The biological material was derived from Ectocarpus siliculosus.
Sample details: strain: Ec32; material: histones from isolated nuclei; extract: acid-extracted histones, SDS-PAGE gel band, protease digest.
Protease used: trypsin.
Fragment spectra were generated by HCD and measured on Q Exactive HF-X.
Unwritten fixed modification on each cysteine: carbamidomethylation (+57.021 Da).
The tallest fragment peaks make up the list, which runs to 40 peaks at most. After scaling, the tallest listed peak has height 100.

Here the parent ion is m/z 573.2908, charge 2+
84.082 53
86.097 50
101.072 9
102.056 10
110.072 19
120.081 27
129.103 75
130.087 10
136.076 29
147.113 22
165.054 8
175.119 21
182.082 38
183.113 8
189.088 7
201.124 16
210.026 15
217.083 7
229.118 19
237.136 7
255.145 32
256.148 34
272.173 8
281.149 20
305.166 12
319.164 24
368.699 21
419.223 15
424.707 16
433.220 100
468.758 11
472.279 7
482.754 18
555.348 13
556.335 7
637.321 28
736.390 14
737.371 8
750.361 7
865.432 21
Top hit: KGQWHVEVY
Certainty: 95%
Monoisotopic mass: 1144.5665 Da; Precursor mass error: +0.4 ppm; Backbone bonds with an ion: 4 of 8; From protein: ferredoxin--NADP(+) reductase (Esi_0238_0041, D7FSR5); Order not shown by the fragments: K1-H5
Fragment ions: K-NH3 immonium (84.08), Q immonium (101.07), E immonium (102.06), H immonium (110.07), Y immonium (136.08), y1+ (182.08), internal-VE-CO (201.12), internal-VE (229.12), internal-HV (237.14), y2+ (281.15), b5++ (319.16), b6++ (368.70), b7-NH3++ (424.71), b7++ (433.22), b8++ (482.75), b5+ (637.32), b6+ (736.39), b7+ (865.43)